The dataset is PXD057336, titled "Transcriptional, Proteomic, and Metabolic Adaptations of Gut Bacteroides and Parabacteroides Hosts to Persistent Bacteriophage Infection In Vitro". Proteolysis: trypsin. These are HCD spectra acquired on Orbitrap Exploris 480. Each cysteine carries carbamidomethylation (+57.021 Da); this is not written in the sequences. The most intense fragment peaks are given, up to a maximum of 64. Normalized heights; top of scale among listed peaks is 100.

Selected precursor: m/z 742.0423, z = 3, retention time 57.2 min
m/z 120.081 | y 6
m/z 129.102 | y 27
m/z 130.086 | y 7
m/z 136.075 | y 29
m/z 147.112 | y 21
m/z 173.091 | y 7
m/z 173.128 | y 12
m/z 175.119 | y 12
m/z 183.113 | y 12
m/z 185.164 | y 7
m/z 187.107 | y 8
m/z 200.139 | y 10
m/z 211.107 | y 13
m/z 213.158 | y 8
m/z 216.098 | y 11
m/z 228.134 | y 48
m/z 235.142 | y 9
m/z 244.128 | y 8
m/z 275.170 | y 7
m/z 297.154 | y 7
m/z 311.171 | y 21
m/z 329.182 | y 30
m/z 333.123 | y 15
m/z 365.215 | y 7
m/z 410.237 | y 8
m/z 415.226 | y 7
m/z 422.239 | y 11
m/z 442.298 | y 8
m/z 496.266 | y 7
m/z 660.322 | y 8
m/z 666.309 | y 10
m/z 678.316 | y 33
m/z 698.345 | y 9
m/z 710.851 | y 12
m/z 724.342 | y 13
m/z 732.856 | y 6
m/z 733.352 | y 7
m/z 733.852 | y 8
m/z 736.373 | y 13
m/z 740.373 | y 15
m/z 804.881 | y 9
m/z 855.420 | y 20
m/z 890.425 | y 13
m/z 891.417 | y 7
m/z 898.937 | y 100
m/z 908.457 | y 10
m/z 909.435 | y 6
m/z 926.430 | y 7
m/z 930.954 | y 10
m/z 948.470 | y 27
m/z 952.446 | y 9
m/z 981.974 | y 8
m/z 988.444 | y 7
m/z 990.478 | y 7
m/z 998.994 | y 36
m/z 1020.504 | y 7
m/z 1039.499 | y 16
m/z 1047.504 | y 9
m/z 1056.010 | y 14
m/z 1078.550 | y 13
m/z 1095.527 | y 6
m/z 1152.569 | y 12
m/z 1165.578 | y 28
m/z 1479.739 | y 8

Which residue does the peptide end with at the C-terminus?
Residue: lysine (K).

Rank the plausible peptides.
INTVSTESNLSGLNKEDFQK (prob. 99%)

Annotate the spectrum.
imm F: 120.08
y1-H2O: 129.10
y1-NH3: 130.09
y1: 147.11
internal VS: 187.11
a2: 200.14
b2-NH3: 211.11
internal NT: 216.10
b2: 228.13
y2: 275.17
b3-H2O: 311.17
b3: 329.18
b4-H2O: 410.24
y3: 422.24
y5: 666.31
parent-NH3+++: 736.37
y13++: 740.37
y15++: 855.42
y7-H2O: 890.43
y7-NH3: 891.42
y16++: 898.94
y17++: 948.47
y18-NH3++: 990.48
y18++: 998.99
b19++: 1039.50
y19-NH3++: 1047.50
y19++: 1056.01
y9: 1078.55
y10: 1165.58
y13: 1479.74

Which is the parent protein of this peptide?
Aldose 1-epimerase (HMPREF2531_00769, A0A139LS41, Bacteroides intestinalis), residues 4 to 23; number of other genes with the same peptide: 2.

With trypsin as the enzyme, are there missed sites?
Number missed: 1, directly after K15.

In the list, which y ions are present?
y1, y2, y3, y5, y9, y10, y13, y15, y16, y17, y18 and y19.